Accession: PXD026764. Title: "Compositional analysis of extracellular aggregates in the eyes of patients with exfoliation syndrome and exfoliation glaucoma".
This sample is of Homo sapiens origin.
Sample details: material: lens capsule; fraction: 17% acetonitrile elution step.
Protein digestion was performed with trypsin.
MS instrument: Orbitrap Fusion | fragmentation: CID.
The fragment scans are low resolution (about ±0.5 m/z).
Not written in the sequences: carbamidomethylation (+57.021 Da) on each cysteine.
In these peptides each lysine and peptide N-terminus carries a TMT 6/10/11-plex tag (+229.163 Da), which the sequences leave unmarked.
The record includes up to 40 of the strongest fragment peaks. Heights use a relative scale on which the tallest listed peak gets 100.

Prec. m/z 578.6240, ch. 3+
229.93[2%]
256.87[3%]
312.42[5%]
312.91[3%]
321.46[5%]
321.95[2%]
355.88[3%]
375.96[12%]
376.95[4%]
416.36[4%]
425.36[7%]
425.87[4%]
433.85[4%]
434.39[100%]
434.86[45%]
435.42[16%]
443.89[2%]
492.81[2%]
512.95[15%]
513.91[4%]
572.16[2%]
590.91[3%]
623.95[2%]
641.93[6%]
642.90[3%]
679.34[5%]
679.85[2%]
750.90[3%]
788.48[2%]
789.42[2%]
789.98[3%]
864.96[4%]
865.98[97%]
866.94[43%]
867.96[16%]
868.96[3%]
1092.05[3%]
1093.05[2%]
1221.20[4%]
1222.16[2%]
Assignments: 375.96: y1 +K, 512.95: y2 +H, 256.87: y2 2+, 641.93: y3 +E, 321.46: y3 2+, 434.39: y5 2+ +PE, 443.89: b2 +DV, 590.91: b3 +F, 750.90: b4 +C, 865.98: b5 +D, 1092.05: b7 +PE, 1221.20: b8 +E, 679.34: b9 2+ +H, 623.95: y3-H2O, 376.95: y1 13C, 513.91: y2 13C, 642.90: y3 13C, 866.94: b5 13C, 1093.05: b7 13C, 1222.16: b8 13C
Best match: DVFCDPEEHK
Probability: 99%
Calculated mass: 1732.8496 Da; Matched intensity: 71%; Bonds covered: 7 of 9; Protein: Opticin (OPTC, Q9UBM4); Measured neutral mass: 1732.850 Da; Order not shown by the fragments: D1-V2, P6-E7